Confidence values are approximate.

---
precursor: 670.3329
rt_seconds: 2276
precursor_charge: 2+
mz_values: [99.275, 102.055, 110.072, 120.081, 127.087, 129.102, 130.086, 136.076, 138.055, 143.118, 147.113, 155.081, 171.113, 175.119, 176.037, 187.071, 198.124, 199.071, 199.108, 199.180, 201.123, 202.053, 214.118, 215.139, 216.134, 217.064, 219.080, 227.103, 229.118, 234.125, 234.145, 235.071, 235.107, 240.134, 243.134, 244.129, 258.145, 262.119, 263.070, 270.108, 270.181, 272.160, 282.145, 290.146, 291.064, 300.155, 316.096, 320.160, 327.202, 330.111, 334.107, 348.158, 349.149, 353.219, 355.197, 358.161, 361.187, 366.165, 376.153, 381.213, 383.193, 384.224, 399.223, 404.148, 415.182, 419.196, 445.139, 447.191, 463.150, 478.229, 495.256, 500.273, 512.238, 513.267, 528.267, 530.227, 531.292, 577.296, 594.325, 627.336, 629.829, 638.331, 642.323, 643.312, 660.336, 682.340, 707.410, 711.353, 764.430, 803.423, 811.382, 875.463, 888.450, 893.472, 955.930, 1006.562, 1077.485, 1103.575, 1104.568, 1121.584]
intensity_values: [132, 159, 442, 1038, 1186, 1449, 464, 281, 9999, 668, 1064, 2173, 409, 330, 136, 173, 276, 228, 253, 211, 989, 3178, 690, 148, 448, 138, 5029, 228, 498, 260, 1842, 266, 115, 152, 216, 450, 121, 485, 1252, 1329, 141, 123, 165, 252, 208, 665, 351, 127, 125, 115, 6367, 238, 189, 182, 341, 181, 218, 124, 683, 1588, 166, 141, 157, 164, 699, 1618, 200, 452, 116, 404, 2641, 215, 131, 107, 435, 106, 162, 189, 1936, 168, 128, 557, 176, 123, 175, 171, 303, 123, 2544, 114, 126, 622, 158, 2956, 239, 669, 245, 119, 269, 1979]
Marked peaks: 334.11 -> b3, 219.08 -> b2, 893.47 -> y8, 495.26 -> y4, 764.43 -> y7, 155.08 -> b2-CH4SO, 1121.58 -> y10, 594.33 -> y5, 234.15 -> y2, 419.20 -> a4, 381.21 -> y3, 129.10 -> y1-H2O, 270.11 -> b3-CH4SO, 263.07 -> internal M(ox)D, 147.11 -> y1, 120.08 -> immonium F, 201.12 -> internal DI-CO, 415.18 -> internal DIEG, 214.12 -> internal VN, 376.15 -> internal M(ox)DI, 1006.56 -> y9, 143.12 -> internal GI-CO, 300.16 -> internal IEG, 875.46 -> y8-H2O, 638.33 -> prec-CH4SO^2, 229.12 -> internal DI, 262.12 -> internal NF, 130.09 -> y1-NH3, 447.19 -> b4, 216.13 -> y2-H2O, 171.11 -> internal GI, 478.23 -> y4-NH3, 316.10 -> b3-H2O, 707.41 -> y6, 234.13 -> internal NF-CO, 361.19 -> internal VNF, 243.13 -> internal IE, 577.30 -> y5-NH3, 349.15 -> internal NFS, 358.16 -> internal DIE, 187.07 -> internal EG, 682.34 -> b7-CH4SO, 383.19 -> b4-CH4SO, 282.15 -> internal IEG-H2O, 102.06 -> immonium E, 399.22 -> internal EGIV, 215.14 -> internal IE-CO, 384.22 -> internal GIVN, 270.18 -> internal GIV, 512.24 -> b5-CH4SO, 327.20 -> internal IVN, 1103.58 -> y10-H2O, 235.11 -> internal FS
ID: AM(ox)DIEGIVNFSK
ID confidence: firm
Also possible: none found
Error: +1.7 ppm; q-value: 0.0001; Protein: Phosphoribosylamine--glycine ligase (purD, A3DEU8); Location: 48-59; Organism: Acetivibrio thermocellus

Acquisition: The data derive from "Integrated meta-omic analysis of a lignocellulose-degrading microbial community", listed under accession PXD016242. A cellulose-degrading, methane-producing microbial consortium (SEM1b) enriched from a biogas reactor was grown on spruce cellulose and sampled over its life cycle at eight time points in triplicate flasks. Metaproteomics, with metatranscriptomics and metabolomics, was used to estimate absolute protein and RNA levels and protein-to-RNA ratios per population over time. Enzyme used for proteolysis: trypsin. The spectra come from Q Exactive, and fragmentation was by HCD.